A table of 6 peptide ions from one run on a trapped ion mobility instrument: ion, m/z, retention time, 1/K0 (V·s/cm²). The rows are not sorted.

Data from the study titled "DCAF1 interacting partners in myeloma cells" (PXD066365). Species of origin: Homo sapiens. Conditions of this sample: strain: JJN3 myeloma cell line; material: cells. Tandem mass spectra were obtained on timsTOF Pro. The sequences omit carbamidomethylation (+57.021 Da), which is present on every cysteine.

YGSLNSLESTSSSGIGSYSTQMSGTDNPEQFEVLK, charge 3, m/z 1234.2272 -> 1/K0 1.133, RT 97.3 min
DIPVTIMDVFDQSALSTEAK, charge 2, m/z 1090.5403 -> 1/K0 1.208, RT 111.9 min
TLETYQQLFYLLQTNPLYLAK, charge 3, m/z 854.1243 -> 1/K0 1.051, RT 116.2 min
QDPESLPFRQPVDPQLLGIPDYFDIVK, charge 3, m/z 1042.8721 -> 1/K0 1.029, RT 111.2 min
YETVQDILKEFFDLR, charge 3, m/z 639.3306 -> 1/K0 0.896, RT 117.2 min
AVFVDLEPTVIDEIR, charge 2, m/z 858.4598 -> 1/K0 1.088, RT 102.9 min